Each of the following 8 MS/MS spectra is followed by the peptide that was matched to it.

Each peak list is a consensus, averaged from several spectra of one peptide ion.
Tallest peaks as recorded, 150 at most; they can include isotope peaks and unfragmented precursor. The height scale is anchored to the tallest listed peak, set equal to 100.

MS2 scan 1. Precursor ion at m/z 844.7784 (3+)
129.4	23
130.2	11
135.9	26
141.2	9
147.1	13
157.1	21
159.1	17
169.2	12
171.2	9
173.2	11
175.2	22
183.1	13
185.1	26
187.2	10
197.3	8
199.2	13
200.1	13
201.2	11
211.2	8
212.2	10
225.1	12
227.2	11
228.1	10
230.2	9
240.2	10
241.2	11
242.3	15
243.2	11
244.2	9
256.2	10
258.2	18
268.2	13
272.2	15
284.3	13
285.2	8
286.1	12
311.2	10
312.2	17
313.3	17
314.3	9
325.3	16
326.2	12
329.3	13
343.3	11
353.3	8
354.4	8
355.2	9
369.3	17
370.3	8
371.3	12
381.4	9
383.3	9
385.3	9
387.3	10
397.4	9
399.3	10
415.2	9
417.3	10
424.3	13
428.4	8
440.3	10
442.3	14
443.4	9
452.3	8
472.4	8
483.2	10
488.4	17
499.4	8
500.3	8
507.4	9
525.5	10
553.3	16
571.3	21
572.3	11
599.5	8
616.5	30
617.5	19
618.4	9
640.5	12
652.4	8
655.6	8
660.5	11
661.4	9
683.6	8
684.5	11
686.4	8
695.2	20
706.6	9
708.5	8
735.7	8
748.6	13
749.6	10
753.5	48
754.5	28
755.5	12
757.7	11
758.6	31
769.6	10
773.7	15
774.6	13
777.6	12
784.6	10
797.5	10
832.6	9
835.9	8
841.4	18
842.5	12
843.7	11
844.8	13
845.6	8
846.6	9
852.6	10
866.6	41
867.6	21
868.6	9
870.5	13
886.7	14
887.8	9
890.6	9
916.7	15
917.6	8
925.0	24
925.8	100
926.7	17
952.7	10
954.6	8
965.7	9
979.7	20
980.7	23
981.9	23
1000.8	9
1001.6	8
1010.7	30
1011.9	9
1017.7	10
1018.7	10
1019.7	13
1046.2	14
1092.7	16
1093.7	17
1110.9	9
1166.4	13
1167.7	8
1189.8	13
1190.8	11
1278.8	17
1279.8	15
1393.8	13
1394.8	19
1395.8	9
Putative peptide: ALQEAGLPASSIDWLLLHQ[Deamidated]ANQR (probable)
Molecular formula: C112H178N32O35
Monoisotopic mass: 2531.3132 Da
Cleavages seen: 13 of 22
Labelled peaks: 175.2 y1, 185.1 b2, 399.3 y3-H2O, 417.3 y3, 442.3 b4, 488.4 y4, 553.3 b6-NH3, 867.6 y7, 868.6 y7 M+1, 925.8 y16++, 980.7 y8, 1010.7 y18++, 1046.2 y19++, 1093.7 y9, 1110.9 y20++, 1279.8 y10, 1394.8 y11, 1395.8 y11 M+1

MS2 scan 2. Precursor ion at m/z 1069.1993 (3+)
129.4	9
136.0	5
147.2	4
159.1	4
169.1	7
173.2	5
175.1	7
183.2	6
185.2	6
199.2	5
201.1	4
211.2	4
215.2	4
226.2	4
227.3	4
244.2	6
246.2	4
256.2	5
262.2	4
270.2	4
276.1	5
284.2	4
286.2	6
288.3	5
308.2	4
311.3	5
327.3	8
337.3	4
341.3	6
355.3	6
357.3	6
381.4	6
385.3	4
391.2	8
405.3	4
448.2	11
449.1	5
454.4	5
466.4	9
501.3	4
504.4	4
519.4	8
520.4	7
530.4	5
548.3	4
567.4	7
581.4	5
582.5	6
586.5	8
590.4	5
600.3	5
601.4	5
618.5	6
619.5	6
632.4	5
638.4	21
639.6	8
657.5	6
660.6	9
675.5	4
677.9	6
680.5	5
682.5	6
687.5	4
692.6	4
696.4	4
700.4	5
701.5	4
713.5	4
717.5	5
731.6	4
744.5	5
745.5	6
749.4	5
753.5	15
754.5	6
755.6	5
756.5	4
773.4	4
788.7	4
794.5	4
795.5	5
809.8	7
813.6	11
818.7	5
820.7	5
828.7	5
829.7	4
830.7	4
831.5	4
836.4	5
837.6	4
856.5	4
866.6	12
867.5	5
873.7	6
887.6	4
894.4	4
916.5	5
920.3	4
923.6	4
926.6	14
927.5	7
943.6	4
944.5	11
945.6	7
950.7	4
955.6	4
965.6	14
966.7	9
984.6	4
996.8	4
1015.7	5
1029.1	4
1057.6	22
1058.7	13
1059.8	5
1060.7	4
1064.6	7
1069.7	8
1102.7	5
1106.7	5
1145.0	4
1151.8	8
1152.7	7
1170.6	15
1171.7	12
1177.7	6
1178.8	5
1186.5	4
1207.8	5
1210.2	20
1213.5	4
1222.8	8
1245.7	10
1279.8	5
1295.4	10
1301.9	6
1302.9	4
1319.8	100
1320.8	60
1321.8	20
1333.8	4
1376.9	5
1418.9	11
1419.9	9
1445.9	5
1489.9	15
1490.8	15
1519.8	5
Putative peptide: AVHYDASSLLIC[Carbamidomethyl]DDGVAVPASVVLDATGFSR (secure)
Molecular formula: C140H221N37O47S
Monoisotopic mass: 3204.5761 Da
Cleavages seen: 19 of 30
Labelled peaks: 175.1 y1, 244.2 y2-H2O, 262.2 y2, 308.2 b3, 448.2 y4-H2O, 449.1 y4-H2O M+1, 466.4 y4, 567.4 y5, 638.4 y6, 639.6 y6 M+1, 657.5 b6, 660.6 y13++, 744.5 b7, 745.5 y15++, 753.5 y7, 754.5 y7 M+1, 831.5 b8, 866.6 y8, 867.5 y8 M+1, 944.5 b9, 945.6 b9 M+1, 965.6 y9, 966.7 y9 M+1, 1057.6 b10, 1058.7 b10 M+1, 1064.6 y10, 1151.8 y11, 1170.6 b11 or b23++, 1319.8 y13, 1320.8 y13 M+1, 1418.9 y14, 1419.9 y14 M+1, 1489.9 y15, 1490.8 y15 M+1

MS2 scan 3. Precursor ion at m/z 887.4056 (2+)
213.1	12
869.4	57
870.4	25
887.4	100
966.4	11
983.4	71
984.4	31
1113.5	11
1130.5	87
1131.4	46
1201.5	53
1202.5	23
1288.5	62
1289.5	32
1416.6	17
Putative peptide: DIEQSAFNYTNTTNR (probable)
Molecular formula: C74H112N22O29
Monoisotopic mass: 1772.7966 Da
Cleavages seen: 6 of 14
Labelled peaks: 869.4 y7, 870.4 y7 M+1, 966.4 y8-NH3, 983.4 y8, 984.4 y8 M+1, 1113.5 y9-NH3, 1130.5 y9, 1131.4 y9 M+1, 1201.5 y10, 1202.5 y10 M+1, 1288.5 y11, 1289.5 y11 M+1, 1416.6 y12

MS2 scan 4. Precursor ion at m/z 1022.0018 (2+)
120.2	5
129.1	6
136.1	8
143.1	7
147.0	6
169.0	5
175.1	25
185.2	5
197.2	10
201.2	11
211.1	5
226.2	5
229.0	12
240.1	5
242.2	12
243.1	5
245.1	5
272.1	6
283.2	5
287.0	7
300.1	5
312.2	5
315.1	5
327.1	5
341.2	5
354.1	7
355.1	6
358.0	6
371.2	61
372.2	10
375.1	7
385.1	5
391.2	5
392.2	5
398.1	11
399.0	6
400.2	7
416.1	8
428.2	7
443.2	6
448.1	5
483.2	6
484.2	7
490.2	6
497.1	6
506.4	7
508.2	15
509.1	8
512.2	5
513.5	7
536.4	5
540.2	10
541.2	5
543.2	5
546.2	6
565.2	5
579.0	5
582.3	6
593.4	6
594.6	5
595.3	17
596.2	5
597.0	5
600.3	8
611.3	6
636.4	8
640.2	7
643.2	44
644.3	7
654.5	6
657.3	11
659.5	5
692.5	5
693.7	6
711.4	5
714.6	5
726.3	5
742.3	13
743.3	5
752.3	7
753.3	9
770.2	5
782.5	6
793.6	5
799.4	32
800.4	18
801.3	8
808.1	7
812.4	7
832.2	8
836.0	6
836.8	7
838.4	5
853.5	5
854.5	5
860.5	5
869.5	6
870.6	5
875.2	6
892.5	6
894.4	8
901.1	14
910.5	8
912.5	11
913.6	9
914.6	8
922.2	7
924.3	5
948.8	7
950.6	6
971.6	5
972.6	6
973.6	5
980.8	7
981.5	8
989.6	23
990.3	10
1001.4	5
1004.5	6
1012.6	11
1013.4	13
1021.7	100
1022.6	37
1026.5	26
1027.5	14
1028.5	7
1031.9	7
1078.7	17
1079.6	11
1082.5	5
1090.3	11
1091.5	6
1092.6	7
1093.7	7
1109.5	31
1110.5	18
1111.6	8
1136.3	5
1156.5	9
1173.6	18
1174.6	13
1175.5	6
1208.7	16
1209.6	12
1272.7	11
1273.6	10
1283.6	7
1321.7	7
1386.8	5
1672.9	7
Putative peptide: AAVEGNDLVM[Oxidation]N[Deamidated]LGFSHPVR (secure)
Molecular formula: C88H139N25O29S
Monoisotopic mass: 2041.9891 Da
Cleavages seen: 13 of 18
Labelled peaks: 120.2 immonium F, 143.1 b2, 175.1 y1, 242.2 b3, 371.2 y3 or b4, 400.2 a5, 428.2 b5, 490.2 y4-H2O, 508.2 y4, 595.3 y5, 596.2 y5 M+1, 640.2 b7-NH3, 657.3 b7, 742.3 y6, 743.3 y6 M+1, 752.3 b8-H2O, 753.3 b8-NH3, 770.2 b8, 799.4 y7, 800.4 y7 M+1, 894.4 y8-H2O, 912.5 y8, 1027.5 y9, 1028.5 y9 M+1, 1156.5 y10-H2O, 1174.6 y10, 1175.5 y10 M+1, 1386.8 y12

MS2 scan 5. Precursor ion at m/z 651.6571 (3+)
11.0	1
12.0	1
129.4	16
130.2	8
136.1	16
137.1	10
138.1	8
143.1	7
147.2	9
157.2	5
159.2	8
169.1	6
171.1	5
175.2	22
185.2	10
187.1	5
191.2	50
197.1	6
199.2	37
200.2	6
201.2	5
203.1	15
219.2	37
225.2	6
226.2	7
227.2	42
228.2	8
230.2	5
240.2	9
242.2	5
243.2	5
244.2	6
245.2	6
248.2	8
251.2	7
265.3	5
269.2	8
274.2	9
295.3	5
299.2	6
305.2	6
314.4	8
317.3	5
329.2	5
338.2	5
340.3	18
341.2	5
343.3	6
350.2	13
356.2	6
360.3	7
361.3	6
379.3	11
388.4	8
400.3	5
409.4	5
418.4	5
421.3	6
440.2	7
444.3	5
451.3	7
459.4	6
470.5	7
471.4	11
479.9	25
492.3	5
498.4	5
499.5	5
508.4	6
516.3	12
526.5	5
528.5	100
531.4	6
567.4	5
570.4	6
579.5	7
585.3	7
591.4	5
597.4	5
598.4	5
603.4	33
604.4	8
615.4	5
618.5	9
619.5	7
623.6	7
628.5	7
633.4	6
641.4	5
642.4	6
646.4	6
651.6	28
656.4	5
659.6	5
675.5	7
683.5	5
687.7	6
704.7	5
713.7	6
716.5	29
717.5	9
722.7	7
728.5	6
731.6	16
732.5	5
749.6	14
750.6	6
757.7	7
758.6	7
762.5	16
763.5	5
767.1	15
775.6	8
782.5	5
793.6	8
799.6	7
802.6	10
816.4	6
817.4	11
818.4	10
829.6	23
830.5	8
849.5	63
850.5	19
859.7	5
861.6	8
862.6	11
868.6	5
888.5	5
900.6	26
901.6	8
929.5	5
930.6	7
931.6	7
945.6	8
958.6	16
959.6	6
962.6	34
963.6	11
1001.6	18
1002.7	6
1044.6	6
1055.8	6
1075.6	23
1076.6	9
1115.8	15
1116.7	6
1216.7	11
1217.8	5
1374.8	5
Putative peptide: AFMAASGTTNTAIISHMTK (secure)
Molecular formula: C83H137N23O27S2
Monoisotopic mass: 1951.9496 Da
Cleavages seen: 17 of 18
Labelled peaks: 147.2 y1, 191.2 a2, 219.2 b2, 248.2 y2, 350.2 b3, 379.3 y3, 421.3 b4, 492.3 b5, 498.4 y4-H2O, 516.3 y4, 585.3 y5-H2O, 603.4 y5, 604.4 y5 M+1, 618.5 b7-H2O, 659.6 y12++, 716.5 y6, 717.5 y6 M+1, 731.6 y14++, 767.1 y15++, 802.6 y16++, 829.6 y7, 830.5 y7 M+1, 900.6 y8, 901.6 y8 M+1, 1001.6 y9, 1002.7 y9 M+1, 1115.8 y10, 1116.7 y10 M+1, 1216.7 y11, 1217.8 y11 M+1, 1374.8 y13

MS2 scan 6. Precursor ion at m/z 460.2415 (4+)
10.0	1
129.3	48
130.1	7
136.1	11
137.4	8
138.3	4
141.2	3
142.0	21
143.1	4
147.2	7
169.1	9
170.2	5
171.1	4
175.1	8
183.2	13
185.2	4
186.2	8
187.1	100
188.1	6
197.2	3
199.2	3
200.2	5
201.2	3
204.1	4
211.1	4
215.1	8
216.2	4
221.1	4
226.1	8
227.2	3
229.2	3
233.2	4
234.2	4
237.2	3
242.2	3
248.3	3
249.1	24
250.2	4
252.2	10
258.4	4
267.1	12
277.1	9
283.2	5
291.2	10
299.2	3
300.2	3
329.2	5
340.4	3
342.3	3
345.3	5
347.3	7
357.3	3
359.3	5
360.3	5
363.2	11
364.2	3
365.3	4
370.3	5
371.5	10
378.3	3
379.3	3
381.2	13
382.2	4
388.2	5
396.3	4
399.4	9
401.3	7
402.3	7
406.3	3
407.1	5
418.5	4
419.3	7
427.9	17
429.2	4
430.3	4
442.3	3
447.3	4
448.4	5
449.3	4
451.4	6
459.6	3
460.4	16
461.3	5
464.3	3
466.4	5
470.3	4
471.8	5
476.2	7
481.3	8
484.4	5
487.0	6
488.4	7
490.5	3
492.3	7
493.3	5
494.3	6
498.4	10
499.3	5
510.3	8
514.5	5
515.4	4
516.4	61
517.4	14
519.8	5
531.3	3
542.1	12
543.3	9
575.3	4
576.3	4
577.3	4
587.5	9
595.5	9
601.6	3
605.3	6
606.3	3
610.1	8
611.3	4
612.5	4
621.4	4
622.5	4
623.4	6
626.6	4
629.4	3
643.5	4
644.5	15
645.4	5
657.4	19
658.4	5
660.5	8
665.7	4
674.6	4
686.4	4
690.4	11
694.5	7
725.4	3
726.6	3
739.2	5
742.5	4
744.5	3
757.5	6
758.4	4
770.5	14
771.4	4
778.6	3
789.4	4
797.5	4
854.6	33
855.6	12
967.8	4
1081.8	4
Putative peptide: DVFEEHNIPLKPQGSK (secure)
Molecular formula: C82H128N22O26
Monoisotopic mass: 1836.9370 Da
Cleavages seen: 8 of 15
Labelled peaks: 129.3 y1-H2O, 147.2 y1, 187.1 a2, 215.1 b2, 234.2 y2, 291.2 y3, 427.9 y8++, 498.4 y5-H2O, 516.4 y5, 517.4 y5 M+1, 644.5 y6, 645.4 y6 M+1, 854.6 y8, 855.6 y8 M+1, 967.8 y9

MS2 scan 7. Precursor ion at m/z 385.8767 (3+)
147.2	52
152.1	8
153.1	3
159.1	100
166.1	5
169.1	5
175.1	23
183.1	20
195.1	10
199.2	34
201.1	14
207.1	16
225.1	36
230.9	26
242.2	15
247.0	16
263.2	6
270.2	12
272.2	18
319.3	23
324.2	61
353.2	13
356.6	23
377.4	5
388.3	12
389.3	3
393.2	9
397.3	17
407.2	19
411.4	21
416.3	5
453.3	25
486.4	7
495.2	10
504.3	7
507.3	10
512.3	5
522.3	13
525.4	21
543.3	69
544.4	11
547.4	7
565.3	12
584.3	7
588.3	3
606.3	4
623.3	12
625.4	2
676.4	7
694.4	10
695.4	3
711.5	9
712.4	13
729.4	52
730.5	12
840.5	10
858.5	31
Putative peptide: ALLEWHSTAK (secure)
Molecular formula: C53H82N14O15
Monoisotopic mass: 1154.6084 Da
Cleavages seen: 6 of 9
Labelled peaks: 147.2 y1, 159.1 immonium W, 201.1 y2-NH3, 263.2 y5-H2O++, 270.2 a3, 272.2 y5++, 319.3 y3, 388.3 y4-H2O, 486.4 y8++, 525.4 y5-H2O, 543.3 y5, 544.4 y5 M+1, 712.4 y6-NH3, 729.4 y6, 730.5 y6 M+1, 840.5 y7-H2O, 858.5 y7

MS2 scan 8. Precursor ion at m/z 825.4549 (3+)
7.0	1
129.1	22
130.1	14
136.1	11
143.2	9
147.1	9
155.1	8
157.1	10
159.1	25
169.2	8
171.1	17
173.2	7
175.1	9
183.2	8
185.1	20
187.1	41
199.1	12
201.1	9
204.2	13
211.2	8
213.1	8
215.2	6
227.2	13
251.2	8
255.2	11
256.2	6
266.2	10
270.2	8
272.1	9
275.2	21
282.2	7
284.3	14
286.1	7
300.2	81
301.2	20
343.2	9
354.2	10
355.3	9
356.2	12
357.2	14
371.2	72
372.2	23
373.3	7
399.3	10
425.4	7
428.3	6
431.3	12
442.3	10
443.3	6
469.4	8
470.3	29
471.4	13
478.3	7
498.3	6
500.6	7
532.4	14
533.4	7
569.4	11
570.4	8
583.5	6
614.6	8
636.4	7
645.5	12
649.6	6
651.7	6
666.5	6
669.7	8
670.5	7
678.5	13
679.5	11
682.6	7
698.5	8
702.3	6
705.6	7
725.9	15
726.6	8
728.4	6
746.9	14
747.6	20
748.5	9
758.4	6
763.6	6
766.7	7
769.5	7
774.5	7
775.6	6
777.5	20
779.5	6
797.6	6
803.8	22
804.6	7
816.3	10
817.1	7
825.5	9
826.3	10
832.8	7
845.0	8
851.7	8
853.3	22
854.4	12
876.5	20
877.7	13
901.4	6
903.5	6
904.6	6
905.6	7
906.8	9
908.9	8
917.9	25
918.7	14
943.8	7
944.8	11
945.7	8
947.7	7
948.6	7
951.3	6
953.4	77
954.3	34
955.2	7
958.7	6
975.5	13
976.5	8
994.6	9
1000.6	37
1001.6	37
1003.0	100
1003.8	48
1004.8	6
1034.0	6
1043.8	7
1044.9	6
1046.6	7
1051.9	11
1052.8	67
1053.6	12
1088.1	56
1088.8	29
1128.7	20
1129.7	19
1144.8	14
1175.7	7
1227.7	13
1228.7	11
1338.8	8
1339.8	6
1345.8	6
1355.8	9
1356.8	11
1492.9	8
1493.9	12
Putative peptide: DALAVVAEVLHQ[Deamidated]VKPEEITGVAGK (secure)
Molecular formula: C110H184N28O36
Monoisotopic mass: 2473.3428 Da
Cleavages seen: 19 of 23
Labelled peaks: 129.1 y1-H2O, 147.1 y1, 159.1 a2, 187.1 b2, 204.2 y2, 272.1 a3, 275.2 y3, 282.2 b3-H2O, 300.2 b3, 343.2 a4, 371.2 b4, 372.2 b4 M+1, 431.3 y5, 470.3 b5, 532.4 y6, 569.4 b6 or y16+++, 614.6 y12++, 645.5 y7, 747.6 y14++, 769.5 b8, 774.5 y8, 853.3 y16++, 903.5 y9, 953.4 y18++, 1000.6 y10, 1003.0 y19++, 1052.8 y20++, 1088.1 y21++, 1128.7 y11, 1144.8 y22++, 1227.7 y12, 1228.7 y12 M+1, 1356.8 y13, 1493.9 y14

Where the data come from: The sample derives from Zea mays. Fragmentation = HCD. Fragment masses are of low resolution, good to about 0.5 m/z.